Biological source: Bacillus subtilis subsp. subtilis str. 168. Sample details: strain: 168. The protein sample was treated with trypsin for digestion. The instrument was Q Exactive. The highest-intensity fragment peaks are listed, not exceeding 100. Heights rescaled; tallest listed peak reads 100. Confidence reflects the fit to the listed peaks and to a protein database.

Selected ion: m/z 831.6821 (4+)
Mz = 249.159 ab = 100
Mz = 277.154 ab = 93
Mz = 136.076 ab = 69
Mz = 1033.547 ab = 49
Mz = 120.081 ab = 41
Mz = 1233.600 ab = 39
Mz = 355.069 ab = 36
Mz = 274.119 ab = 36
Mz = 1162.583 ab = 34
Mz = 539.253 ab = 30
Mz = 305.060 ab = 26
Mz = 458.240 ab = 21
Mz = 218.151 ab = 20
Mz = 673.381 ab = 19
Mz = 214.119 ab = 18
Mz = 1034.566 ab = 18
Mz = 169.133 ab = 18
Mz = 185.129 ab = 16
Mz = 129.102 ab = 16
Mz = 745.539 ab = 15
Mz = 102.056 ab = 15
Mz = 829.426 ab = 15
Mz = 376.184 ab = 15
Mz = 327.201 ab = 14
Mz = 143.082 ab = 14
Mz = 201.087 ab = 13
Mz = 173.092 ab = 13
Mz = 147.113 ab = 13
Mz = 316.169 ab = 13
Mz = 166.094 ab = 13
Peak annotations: Imm-E 102.056, Imm-F 120.081, y1-H2O 129.102, Imm-Y 136.076, int AA 143.082, y1 147.113, int AT 173.092, int AL 185.129, int AE 201.087, int NV 214.119, y2 218.151, a2 249.159, int MAA 274.119, b2 277.154, int IMA 316.169, int AAAL 327.201, int LDF 376.184, y6 673.381, y10 1033.547, y11 1162.583
Best match: IYLDFPSVGATENLIMAAALAEGTTTLENVAK (0.60)
Measured neutral mass: 3322.699 Da